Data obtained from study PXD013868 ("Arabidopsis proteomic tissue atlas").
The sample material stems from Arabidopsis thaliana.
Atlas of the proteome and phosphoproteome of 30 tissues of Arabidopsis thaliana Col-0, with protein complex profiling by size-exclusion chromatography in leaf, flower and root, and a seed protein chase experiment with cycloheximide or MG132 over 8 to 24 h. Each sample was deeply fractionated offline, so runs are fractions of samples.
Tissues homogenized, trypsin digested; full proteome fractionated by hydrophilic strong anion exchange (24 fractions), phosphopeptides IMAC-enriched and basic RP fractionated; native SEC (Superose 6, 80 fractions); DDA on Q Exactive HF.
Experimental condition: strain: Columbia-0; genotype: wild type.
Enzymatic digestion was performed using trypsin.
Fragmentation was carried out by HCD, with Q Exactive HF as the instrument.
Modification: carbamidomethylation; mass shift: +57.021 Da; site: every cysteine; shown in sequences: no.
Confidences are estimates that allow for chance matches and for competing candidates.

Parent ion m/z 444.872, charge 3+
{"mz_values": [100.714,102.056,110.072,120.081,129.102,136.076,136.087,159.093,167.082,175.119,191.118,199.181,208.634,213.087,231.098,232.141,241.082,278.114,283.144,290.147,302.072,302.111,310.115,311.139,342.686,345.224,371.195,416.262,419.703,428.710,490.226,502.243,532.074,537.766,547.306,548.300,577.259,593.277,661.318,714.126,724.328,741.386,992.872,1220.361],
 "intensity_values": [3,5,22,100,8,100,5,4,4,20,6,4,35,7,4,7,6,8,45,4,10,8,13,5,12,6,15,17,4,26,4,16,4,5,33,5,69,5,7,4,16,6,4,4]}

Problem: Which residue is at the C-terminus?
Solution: R, that is, arginine.

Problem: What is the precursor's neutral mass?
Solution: Result 1331.594 Da; calc: (m/z − 1.00728) × 3.

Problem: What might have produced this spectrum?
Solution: EEAFDGHMAIGR, very high, 99%

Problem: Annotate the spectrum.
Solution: 102.056 = a1; 110.072 = immonium H; 120.081 = immonium F; 175.119 = y1; 208.634 = y4(2+); 231.098 = a2; 232.141 = y2; 241.082 = b2-H2O; 310.115 = DGH internal; 342.686 = y6(2+); 345.224 = y3; 371.195 = y7(2+); 416.262 = y4; 419.703 = y8-H2O(2+); 428.710 = y8(2+); 502.243 = y9(2+); 537.766 = y10(2+); 547.306 = y5; 593.277 = y11-H2O(2+); 741.386 = y7

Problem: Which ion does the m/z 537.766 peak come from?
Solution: It is y10(2+) at m/z 537.766: the last 10 residues (AFDGHMAIGR), charge 2+.

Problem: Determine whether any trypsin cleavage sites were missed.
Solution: No.